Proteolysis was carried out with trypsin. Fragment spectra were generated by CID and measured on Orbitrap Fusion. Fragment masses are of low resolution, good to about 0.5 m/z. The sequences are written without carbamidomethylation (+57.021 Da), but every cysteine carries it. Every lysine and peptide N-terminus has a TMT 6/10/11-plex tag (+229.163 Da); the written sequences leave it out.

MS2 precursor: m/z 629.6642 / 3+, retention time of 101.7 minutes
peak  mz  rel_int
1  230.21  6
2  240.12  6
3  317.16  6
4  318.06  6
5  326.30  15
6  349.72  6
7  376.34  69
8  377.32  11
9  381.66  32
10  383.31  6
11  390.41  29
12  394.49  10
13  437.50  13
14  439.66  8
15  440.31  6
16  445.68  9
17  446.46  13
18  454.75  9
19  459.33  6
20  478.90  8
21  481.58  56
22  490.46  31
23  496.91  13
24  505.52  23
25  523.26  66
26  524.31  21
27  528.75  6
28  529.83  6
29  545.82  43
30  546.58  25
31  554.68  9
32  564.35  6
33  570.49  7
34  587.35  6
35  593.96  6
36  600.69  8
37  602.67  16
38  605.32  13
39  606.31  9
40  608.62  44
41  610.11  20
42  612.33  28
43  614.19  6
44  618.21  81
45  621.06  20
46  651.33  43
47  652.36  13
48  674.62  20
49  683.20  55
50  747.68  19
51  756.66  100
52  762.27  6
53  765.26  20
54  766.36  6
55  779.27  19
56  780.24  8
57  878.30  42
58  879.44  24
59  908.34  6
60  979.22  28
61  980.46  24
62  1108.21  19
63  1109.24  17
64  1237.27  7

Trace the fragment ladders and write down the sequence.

Given a precursor m/z of 629.6642 and a charge of 3+, the neutral mass equals 1885.971 Da.

y series, C-terminal residue first, counted from water plus a proton (19.018):
y1 376.34: +357.32 = K(+229.16)
y2 523.26: +146.92 = maybe F, or M(+15.99)
y3 651.33: +128.07 = Q
y4 779.27: +127.94 = Q
y5 908.34: +129.07 = E
From the final y ion to the full peptide (MH+): 978.64 = residues left unassigned

b ladder from the N-terminus, baseline proton = 1.007:
b? 605.32: +604.31 = residues left unassigned
b? 765.26: +159.94 = C(+57.02)
b? 878.30: +113.04 = L/I
b? 979.22: +100.92 = T

These steps get as far as {604.31}CLTEQQ{146.92}K, leaving the gaps open. Any L could be I.

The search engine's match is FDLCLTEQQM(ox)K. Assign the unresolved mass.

The gap of 604.31 is (tmt)-FDL, calculated 604.342.
The gap of 146.92 is M(ox), calculated 147.035.
Peptide mass: 1885.968 Da (calculated).

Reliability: 99%
Fragment ions: 326.30 = y3^2+, 376.34 = y1, 377.32 = y1 iso1, 390.41 = y4^2+, 439.66 = b5^2+, 445.68 = y5-H2O^2+, 454.75 = y5^2+, 490.46 = b6^2+, 505.52 = y6^2+, 523.26 = y2, 524.31 = y2 iso1, 545.82 = b7-H2O^2+, 554.68 = b7^2+, 587.35 = b3-H2O, 605.32 = b3, 651.33 = y3, 652.36 = y3 iso1, 683.20 = b9^2+, 756.66 = b10^2+, 762.27 = y4-NH3, 765.26 = b4, 766.36 = b4 iso1, 779.27 = y4, 780.24 = y4 iso1, 878.30 = b5, 879.44 = b5 iso1, 908.34 = y5, 979.22 = b6